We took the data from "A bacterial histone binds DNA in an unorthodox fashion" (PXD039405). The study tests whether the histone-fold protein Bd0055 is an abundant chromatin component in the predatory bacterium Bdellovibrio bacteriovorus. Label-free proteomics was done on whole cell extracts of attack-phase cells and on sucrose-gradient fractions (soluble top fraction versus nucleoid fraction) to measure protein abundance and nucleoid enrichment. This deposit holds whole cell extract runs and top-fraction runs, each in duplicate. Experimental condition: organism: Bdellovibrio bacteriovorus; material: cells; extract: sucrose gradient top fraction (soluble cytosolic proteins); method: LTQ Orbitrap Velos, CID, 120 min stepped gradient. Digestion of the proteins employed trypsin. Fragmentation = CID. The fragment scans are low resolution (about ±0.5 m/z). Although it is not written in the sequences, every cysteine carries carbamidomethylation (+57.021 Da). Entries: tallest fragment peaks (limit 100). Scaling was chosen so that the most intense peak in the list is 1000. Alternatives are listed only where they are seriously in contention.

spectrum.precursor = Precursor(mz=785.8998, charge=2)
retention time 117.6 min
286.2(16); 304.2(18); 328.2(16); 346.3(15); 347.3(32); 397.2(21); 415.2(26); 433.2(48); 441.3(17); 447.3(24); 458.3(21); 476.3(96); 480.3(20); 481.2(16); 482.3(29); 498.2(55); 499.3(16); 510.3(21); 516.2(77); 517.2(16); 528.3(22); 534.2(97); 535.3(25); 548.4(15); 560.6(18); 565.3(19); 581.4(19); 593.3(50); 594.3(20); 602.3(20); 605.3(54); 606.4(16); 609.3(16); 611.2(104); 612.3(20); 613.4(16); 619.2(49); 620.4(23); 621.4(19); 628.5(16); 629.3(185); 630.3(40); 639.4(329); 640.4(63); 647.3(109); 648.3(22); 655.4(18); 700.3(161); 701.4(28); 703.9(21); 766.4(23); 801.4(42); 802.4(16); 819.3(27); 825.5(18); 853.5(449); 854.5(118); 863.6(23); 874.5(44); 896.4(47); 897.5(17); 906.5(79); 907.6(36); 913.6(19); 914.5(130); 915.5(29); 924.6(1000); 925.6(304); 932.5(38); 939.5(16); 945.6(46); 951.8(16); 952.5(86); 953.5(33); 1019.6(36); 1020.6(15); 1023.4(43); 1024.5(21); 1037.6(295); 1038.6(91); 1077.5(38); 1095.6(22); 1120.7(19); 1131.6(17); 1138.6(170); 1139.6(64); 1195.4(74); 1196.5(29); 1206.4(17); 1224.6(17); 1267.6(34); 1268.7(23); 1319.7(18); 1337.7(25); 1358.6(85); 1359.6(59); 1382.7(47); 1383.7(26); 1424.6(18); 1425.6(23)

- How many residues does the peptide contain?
  14 residues long.

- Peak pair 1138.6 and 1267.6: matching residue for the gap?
  The peaks are 129.0 apart, matching glutamate (E) with residue mass 129.0.

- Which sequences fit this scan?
  #1 TSDETIATIYELSK, almost certain

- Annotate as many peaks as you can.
  * 347.3 = y(3)
* 476.3 = y(4)
* 639.4 = y(5)
* 853.5 = y(7)
* 924.6 = y(8)
* 1037.6 = y(9)
* 1138.6 = y(10)
* 1267.6 = y(11)
* 1382.7 = y(12)
* 433.2 = b(4)
* 534.2 = b(5)
* 647.3 = b(6)
* 819.3 = b(8)
* 932.5 = b(9)
* 1095.6 = b(10)
* 1224.6 = b(11)
* 1337.7 = b(12)
* 458.3 = y(4)-H2O
* 906.5 = y(8)-H2O
* 1019.6 = y(9)-H2O
* 415.2 = b(4)-H2O
* 516.2 = b(5)-H2O
* 629.3 = b(6)-H2O
* 700.3 = b(7)-H2O
* 801.4 = b(8)-H2O
* 914.5 = b(9)-H2O
* 1077.5 = b(10)-H2O
* 619.2 = a(6)
* 517.2 = b(5)-H2O+i
* 535.3 = b(5)+i
* 640.4 = y(5)+i
* 648.3 = b(6)+i
* 701.4 = b(7)-H2O+i
* 802.4 = b(8)-H2O+i
* 854.5 = y(7)+i
* 915.5 = b(9)-H2O+i
* 925.6 = y(8)+i
* 1038.6 = y(9)+i
* 1139.6 = y(10)+i
* 1268.7 = y(11)+i
* 1383.7 = y(12)+i

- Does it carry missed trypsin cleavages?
  None were missed.

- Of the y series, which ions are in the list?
  y3, y4, y5, y7, y8, y9, y10, y11 and y12.

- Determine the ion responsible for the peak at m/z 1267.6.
  m/z 1267.6 is y(11): the last 11 residues (ETIATIYELSK), charge 1+.